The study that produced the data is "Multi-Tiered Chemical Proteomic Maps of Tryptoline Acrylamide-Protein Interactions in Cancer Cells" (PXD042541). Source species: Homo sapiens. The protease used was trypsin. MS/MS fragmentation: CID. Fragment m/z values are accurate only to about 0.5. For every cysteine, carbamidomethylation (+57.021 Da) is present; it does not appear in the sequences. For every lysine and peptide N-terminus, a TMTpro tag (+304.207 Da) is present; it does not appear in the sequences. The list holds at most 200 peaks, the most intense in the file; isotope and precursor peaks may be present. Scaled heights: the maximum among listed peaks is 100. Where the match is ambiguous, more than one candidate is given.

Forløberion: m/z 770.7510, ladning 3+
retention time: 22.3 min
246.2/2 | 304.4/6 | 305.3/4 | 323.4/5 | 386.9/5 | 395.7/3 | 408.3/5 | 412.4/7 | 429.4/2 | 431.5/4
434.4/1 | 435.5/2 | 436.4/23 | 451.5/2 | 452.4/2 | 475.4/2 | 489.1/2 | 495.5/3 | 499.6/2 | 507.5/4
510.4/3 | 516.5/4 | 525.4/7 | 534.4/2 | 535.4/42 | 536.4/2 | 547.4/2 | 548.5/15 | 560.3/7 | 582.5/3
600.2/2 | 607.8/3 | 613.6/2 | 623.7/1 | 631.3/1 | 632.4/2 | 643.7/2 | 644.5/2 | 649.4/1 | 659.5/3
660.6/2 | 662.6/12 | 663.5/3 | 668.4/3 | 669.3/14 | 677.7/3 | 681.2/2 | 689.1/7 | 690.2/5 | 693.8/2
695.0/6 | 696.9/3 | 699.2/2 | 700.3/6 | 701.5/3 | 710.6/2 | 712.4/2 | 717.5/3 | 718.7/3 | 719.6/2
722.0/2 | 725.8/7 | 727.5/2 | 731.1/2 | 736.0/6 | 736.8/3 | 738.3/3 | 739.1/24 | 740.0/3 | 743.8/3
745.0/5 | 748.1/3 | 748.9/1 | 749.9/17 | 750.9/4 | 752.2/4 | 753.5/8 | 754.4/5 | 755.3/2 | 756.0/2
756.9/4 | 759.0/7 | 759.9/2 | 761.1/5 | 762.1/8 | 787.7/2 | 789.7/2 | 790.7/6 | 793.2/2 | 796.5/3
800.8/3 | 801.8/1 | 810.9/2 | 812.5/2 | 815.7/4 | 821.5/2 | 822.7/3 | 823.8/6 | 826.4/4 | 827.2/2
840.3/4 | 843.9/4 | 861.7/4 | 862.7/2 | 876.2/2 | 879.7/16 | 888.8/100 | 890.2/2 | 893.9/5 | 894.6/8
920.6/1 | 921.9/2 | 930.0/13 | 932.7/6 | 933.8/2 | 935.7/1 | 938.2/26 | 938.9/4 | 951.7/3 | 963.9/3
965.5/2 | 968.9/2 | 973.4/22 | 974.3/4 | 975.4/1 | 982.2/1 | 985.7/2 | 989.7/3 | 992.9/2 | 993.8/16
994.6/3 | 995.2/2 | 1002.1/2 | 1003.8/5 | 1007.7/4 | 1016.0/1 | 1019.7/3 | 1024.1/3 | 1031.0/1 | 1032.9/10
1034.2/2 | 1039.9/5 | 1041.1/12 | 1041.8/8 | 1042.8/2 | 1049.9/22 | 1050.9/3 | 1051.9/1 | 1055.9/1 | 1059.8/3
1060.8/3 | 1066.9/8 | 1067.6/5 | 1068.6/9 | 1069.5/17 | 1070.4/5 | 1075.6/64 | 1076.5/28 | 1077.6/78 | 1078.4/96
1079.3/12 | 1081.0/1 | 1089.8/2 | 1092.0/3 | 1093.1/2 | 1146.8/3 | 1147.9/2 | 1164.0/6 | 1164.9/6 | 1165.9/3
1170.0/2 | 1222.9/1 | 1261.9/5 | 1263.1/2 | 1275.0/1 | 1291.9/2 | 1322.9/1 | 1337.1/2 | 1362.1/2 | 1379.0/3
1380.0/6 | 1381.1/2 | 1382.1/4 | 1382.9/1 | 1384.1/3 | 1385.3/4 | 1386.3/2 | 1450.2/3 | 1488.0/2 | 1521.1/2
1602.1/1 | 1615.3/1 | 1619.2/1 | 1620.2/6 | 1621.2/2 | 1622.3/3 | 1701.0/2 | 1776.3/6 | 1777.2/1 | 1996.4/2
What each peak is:
ion	m/z
a1	408.3
b1	436.4
a2	507.5
b2	535.4
b2 iso1	536.4
y11 2+	761.1
y12 2+	796.5
y13 2+	840.3
y14-H2O 2+	879.7
y14 2+	888.8
b7	932.7
b7 iso1	933.8
y15 2+	938.2
b8	1019.7
y6	1049.9
y6 iso1	1050.9
b15 2+	1068.6
b10	1261.9
y9	1379.0
Top candidate: MVPSAAASQNPESEKR, probability 99%
PTMs: only the fixed ones
Matched intensity: 23%
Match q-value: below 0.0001
From protein: Serine protease FAM111A (FAM111A, Q96PZ2)
Organism: Homo sapiens
Measured neutral mass: 2309.231 Da
Order not fixed by the main ion series: Q9-N10, P11-K15